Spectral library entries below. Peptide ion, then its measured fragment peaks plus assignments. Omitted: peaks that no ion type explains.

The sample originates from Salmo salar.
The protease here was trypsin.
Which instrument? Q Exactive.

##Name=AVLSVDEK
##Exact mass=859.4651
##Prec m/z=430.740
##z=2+
171.113/53% <b2>
201.123/18% <int(LS)>
245.076/18% <int(DE)>
258.144/56% <y2-H2O>
276.155/59% <y2>
302.134/16% <int(SVD)>
344.145/4% <int(VDE)>
373.170/8% <y3-H2O>
391.182/49% <y3>
415.218/10% <int(LSVD)>
472.239/2% <y4-H2O>
490.249/26% <y4>
559.270/3% <y5-H2O>
577.282/81% <y5>
672.360/10% <y6-H2O>
690.365/100% <y6>
//
Reliability: 99%

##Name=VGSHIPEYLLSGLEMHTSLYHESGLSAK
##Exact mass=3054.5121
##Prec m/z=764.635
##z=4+
199.108/13% <int(PE-CO)>
218.150/10% <y2>
225.098/8% <int(SH)>
227.102/27% <int(PE)>
240.135/7% <int(LSG-H2O)>
258.145/11% <int(LSG)>
269.106/11% <int(MH)>
282.119/13% <int(GSH)>
305.182/26% <y3>
353.192/18% <a4>
363.178/11% <b4-H2O>
381.187/44% <b4>
387.187/11% <int(SGLE)>
390.166/28% <int(PEY)>
395.203/19% <int(GSHI)>
414.713/13% <y8++>
442.220/17% <b8++>
466.277/55% <a5>
475.285/10% <y5>
476.257/15% <b5-H2O>
494.272/100% <b5>
498.760/8% <b9++>
562.322/36% <y6>
649.646/10% <y18+++>
673.353/8% <y7-H2O>
691.362/29% <y7>
706.350/14% <y13-H2O++>
715.356/21% <y13++>
720.366/33% <b7>
828.418/37% <y8>
836.388/11% <y15-H2O++>
845.391/17% <y15++>
855.436/16% <a8>
883.429/85% <b8>
921.443/10% <y17-H2O++>
930.449/27% <y17++>
964.962/19% <y18-H2O++>
973.967/51% <y18++>
991.485/23% <y9>
996.514/57% <b9>
1021.506/10% <y19-H2O++>
1030.510/25% <y19++>
1087.044/7% <y20++>
1104.571/9% <y10>
1191.601/27% <y11>
1274.633/8% <y12-H2O>
1292.647/33% <y12>
1429.710/15% <y13>
//
Reliability: 99%

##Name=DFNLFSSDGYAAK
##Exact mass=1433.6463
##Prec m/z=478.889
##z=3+
200.139/36% <y2-H2O>
218.150/28% <y2>
235.107/100% <a2>
262.119/12% <int(FN)>
263.102/35% <b2>
289.187/35% <y3>
292.129/16% <int(GYA)>
336.118/10% <int(DGY)>
349.150/5% <a3>
359.134/9% <b3-H2O>
375.201/6% <int(FNL)>
377.145/69% <b3>
407.156/7% <int(DGYA)>
452.249/9% <y4>
462.234/8% <a4>
490.231/15% <b4>
509.272/42% <y5>
606.289/4% <y6-H2O>
624.299/28% <y6>
693.323/6% <y7-H2O>
711.330/21% <y7>
780.348/4% <y8-H2O>
798.361/19% <y8>
927.420/4% <y9-H2O>
945.427/4% <y9>
//
Reliability: 99%